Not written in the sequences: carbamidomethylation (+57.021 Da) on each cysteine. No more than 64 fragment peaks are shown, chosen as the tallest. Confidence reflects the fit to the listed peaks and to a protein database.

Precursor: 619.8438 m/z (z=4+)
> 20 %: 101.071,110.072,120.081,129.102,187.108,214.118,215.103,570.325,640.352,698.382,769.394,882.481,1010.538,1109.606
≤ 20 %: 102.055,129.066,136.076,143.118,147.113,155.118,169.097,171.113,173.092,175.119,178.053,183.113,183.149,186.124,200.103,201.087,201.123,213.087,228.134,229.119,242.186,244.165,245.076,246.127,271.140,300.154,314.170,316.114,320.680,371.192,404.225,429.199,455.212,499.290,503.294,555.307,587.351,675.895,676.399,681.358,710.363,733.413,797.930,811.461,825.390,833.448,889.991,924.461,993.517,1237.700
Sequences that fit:
* KAVEAAQLAEDLKVQLEHVQTR (near certain)
PTMs: none
Elemental formula: C107H182N32O35
Calculated monoisotopic mass: 2475.3445 Da
Error: +0.6 ppm
Bonds covered: 15 of 21
From protein: E3 ubiquitin-protein ligase BRE1B (RNF40, O75150)
Organism: Homo sapiens
Neutral mass: 2475.346 Da
Fragment ions: 175.119 y1; 404.225 y3; 503.294 y4; 640.352 y5; 320.680 y5^2+; 769.394 y6; 882.481 y7; 1010.538 y8; 1109.606 y9; 555.307 y9^2+; 1237.700 y10; 675.895 y11^2+; 733.413 y12^2+; 833.448 y14^2+; 889.991 y15^2+; 499.290 b5; 570.325 b6; 698.382 b7; 811.461 b8; 183.113 b2-NH3; 681.358 b7-NH3; 143.118 internal-AV-CO; 171.113 internal-AV; 173.092 internal-EA-CO; 200.103 internal-AQ; 201.087 internal-EA; 201.123 internal-VE-CO; 228.134 internal-VQ; 229.119 internal-VE; 242.186 internal-LK; 245.076 internal-ED; 271.140 internal-AAQ; 300.154 internal-AVE; 314.170 internal-LAE; 316.114 internal-AED; 371.192 internal-QLE; 429.199 internal-LAED; 101.071 imm(Q); 102.055 imm(E); 110.072 imm(H); 676.399 y11^2+ isotope

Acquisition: The sample is from Homo sapiens. Conditions of this sample: material: peripheral blood mononuclear cells; treatment: inflammatory stimulation; extract: nuclear proteins; method: Q Exactive LC-MS/MS. Enzyme used for proteolysis: trypsin. Fragmentation: HCD.